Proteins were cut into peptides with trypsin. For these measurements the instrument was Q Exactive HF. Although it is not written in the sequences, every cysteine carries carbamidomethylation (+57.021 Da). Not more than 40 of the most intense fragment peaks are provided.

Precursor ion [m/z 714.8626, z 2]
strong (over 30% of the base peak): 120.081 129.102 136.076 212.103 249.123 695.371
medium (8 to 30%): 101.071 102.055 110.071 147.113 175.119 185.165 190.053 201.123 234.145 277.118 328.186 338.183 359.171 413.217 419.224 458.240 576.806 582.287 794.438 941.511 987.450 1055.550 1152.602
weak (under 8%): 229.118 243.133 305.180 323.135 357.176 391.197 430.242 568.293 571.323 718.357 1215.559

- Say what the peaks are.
  147.113 (y(1) +K), 234.145 (y(2) +S), 305.180 (y(3) +A), 419.224 (y(4) +N), 582.287 (y(5) +Y), 695.371 (y(6) +I), 794.438 (y(7) +V), 941.511 (y(8) +F), 1055.550 (y(9) +N), 1152.602 (y(10) +P), 576.806 (y(10) 2+), 277.118 (b(2) +FE), 129.102 (y(1)-H2O), 568.293 (y(10)-NH3 2+), 249.123 (a(2)), 212.103 (internal PN), 359.171 (internal PNF), 391.197 (internal IYN), 458.240 (internal PNFV), 571.323 (internal PNFVI), 102.055 (imm. E), 120.081 (imm. F), 136.076 (imm. Y)

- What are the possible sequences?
  FEPNFVIYNASK (0.99)

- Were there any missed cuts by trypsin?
  Missed cleavages: none.

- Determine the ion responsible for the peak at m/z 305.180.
  m/z 305.180 is labelled y(3), which refers to the last 3 residues (ASK), charge 1+.

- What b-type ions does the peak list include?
  b2.